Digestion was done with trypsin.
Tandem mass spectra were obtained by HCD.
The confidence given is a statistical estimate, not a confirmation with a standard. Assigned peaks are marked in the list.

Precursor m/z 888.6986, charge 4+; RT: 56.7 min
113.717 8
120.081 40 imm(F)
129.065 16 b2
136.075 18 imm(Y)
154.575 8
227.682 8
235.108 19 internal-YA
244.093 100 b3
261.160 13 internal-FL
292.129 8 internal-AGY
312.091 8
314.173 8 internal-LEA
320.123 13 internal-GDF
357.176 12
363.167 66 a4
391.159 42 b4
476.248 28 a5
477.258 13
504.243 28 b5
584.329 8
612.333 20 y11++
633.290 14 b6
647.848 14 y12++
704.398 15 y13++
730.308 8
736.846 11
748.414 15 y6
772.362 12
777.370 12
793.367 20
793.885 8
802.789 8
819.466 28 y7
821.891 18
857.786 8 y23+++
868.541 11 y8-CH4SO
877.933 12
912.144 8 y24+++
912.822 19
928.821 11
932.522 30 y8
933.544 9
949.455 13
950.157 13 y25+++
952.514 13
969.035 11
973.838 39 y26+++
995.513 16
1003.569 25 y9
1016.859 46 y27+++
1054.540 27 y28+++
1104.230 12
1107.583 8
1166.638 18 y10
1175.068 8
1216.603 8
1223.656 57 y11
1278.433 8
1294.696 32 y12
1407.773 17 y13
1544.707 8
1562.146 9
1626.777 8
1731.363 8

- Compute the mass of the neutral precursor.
  A neutral mass of 3550.765 Da follows from (m/z − 1.00728) × 4.

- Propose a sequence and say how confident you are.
  AGDFLEANYMNLQRSYTVAIAGYALAQM[Oxidation]GRLK
Conf.: 99%

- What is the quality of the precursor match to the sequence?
  Error -1.4 ppm vs. calculated m/z 888.6998.

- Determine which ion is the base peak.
  m/z 244.093 is due to b3, that is, the first 3 residues (AGD), charge 1+.